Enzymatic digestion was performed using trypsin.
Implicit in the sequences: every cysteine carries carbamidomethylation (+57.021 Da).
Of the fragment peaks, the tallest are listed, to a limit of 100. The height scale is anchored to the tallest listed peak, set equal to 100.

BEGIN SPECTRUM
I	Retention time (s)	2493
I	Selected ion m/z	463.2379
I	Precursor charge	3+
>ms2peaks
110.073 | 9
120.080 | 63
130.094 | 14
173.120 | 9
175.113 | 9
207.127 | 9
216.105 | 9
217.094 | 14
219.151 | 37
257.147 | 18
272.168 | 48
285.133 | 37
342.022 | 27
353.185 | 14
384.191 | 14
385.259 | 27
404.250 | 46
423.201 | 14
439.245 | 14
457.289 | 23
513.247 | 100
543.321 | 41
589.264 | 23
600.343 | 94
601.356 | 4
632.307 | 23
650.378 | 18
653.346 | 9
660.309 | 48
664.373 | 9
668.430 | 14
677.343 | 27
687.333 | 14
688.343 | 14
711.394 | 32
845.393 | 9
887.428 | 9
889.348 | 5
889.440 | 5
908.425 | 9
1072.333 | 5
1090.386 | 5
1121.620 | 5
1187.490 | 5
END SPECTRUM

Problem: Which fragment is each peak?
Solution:
immonium H: 110.073
immonium F: 120.080
y1+: 175.113
a2+: 257.147
y2+: 272.168
b2+: 285.133
y3+: 385.259
b7++: 423.201
b4+: 513.247
y5+: 543.321
y6+: 600.343
y6+ M+1: 601.356
a5+: 632.307
b5+: 660.309
y7-NH3+: 711.394
b7+: 845.393

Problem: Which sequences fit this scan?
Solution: HFLDFQGSAIPR
Confidence: 99%

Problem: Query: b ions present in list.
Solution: b2, b4, b5 and b7.

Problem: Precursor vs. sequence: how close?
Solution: The calculated m/z is 463.2421, so the error is -9.0 ppm.

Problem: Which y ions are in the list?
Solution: y1, y2, y3, y5 and y6.

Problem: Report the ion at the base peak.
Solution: m/z 513.247 corresponds to b4+, i.e. the first 4 residues (HFLD), charge 1+.